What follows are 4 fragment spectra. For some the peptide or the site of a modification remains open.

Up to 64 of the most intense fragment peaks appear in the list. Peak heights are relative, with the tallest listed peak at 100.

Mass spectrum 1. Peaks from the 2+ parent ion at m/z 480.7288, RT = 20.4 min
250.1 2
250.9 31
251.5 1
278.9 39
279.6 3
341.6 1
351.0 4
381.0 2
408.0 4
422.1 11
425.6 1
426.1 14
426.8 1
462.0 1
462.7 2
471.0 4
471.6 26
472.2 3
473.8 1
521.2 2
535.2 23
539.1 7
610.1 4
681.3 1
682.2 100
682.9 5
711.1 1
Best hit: DYFIATCK, probability 0.99
PTMs: none | Molecular formula: C44H65N9O13S | Cleavages seen: 4 of 7 | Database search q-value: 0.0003 | Observed mass: 959.443 Da
Peak assignments: 351.0 -> y3, 422.1 -> y4, 535.2 -> y5, 682.2 -> y6, 278.9 -> b2, 426.1 -> b3, 539.1 -> b4, 610.1 -> b5, 408.0 -> b3-H2O, 250.9 -> a2, 471.6 -> p-H2O 2+

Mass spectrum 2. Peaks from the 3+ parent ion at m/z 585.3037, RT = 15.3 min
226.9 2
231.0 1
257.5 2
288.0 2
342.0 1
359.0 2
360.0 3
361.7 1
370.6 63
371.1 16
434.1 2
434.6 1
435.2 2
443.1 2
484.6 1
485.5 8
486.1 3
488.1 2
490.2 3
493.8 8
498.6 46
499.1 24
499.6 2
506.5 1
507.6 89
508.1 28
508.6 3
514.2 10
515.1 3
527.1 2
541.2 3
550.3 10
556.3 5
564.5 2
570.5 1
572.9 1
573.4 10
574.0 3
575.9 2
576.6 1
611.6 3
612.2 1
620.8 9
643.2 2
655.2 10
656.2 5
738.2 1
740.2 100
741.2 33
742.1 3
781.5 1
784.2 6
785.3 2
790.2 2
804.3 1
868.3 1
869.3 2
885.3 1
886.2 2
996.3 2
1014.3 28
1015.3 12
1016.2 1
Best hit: IWLQLCGAQEAVHSAK, probability 0.55; alternatively DDTKAILEQISAHGQK, probability 0.05
The evidence is split between these peptides.
Observed mass: 1752.889 Da
Peak assignments, assuming the first: 371.1 -> y7 2+, 499.1 -> y10 2+, 507.6 -> b9 2+

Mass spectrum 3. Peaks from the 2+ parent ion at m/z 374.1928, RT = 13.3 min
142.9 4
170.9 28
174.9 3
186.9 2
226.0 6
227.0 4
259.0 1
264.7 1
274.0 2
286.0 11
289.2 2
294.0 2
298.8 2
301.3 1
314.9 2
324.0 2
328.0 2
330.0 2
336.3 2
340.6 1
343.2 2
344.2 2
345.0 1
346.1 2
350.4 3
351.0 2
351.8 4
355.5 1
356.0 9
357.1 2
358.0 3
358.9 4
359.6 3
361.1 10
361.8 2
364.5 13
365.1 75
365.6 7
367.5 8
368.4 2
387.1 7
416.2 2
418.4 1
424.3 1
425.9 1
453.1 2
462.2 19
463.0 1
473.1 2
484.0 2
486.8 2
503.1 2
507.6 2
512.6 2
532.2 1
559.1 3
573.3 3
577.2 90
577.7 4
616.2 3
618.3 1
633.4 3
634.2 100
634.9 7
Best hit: not identified
Observed mass: 746.371 Da

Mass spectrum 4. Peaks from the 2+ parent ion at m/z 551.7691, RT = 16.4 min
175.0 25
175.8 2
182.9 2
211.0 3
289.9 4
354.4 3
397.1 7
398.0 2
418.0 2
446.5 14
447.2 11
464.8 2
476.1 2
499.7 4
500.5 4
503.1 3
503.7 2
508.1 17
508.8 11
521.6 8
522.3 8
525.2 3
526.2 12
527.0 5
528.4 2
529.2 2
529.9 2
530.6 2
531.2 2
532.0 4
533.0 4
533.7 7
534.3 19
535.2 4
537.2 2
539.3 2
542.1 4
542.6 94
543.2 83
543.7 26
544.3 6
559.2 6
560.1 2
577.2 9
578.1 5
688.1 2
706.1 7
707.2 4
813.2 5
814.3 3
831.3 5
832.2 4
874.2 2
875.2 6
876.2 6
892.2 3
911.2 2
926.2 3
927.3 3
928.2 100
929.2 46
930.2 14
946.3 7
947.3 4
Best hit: not identified
Observed mass: 1101.524 Da

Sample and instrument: The sample was taken from Homo sapiens. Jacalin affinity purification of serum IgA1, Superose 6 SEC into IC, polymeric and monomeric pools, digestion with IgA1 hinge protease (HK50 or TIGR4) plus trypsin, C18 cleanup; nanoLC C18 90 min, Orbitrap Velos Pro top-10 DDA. Digestion of the proteins employed trypsin. Measurements were performed with LTQ Orbitrap Velos as the instrument. Low-resolution MS/MS; allow 0.5 m/z on fragment masses.